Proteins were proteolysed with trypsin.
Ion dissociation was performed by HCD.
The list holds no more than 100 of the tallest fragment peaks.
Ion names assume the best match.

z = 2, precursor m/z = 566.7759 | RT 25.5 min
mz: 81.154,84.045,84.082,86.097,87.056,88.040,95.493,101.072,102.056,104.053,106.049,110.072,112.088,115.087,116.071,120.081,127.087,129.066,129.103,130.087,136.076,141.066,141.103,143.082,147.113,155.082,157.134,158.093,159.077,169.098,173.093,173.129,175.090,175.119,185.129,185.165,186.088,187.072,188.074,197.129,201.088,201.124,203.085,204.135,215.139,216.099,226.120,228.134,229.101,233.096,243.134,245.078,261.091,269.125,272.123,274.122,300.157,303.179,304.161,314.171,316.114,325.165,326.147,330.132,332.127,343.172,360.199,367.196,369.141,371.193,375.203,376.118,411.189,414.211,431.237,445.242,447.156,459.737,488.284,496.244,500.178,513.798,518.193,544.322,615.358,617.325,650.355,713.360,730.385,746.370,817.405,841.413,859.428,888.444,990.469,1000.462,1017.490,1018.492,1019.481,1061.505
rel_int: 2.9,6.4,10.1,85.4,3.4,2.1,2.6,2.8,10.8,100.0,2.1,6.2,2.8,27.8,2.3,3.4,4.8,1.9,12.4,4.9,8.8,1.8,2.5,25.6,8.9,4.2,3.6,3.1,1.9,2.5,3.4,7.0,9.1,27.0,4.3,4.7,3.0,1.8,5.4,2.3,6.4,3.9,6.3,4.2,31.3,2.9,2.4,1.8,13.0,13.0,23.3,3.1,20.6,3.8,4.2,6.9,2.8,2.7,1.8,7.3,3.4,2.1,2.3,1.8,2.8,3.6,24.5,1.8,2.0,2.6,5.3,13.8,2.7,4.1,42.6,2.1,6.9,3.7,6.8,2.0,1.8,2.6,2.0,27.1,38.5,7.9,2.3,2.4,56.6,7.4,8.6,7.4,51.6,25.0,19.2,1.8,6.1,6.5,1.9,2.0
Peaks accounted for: 175.119 (y1 +R), 303.179 (y2 +Q), 360.199 (y3 +G), 431.237 (y4 +A), 544.322 (y5 +L), 615.358 (y6 +A), 730.385 (y7 +D), 859.428 (y8 +E), 990.469 (y9 +M), 1061.505 (y10 +A), 143.082 (b2 +AA), 274.122 (b3 +M), 518.193 (b5 +ED), 158.093 (y1-NH3), 343.172 (y3-NH3), 414.211 (y4-NH3), 713.360 (y7-NH3), 841.413 (y8-H2O), 500.178 (b5-H2O), 115.087 (a2), 129.066 (int(AG)), 157.134 (int(AL-CO)), 159.077 (int(DA-CO)), 175.090 (int(AM-CO)), 185.129 (int(AL)), 186.088 (int(GQ)), 187.072 (int(DA)), 203.085 (int(AM)), 233.096 (int(ME-CO)), 245.078 (int(ED)), 261.091 (int(ME)), 300.157 (int(DAL)), 316.114 (int(EDA)), 332.127 (int(AME)), 371.193 (int(DALA)), 376.118 (int(MED)), 447.156 (int(AMED)), 84.045 (imm E-H2O), 86.097 (imm L/I), 88.040 (imm D), 101.072 (imm Q), 102.056 (imm E), 104.053 (imm M), 112.088 (imm R-NH3)
Top candidate: AAMEDALAGQR (confidence 99%)
Calculated mass: 1131.5343 Da
Precursor error: +2.6 ppm
Cleavages seen: 10 of 10
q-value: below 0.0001
Precursor neutral mass: 1131.537 Da
Residues whose order the peaks leave open: none
Probable second peptide in the scan: IEAAEEIAER (2+), giving 243.134 (b2), 304.161 (y2), 314.171 (b3), 488.284 (y4), 617.325 (y5), 746.370 (y6), 817.405 (y7), 888.444 (y8), 1017.490 (y9)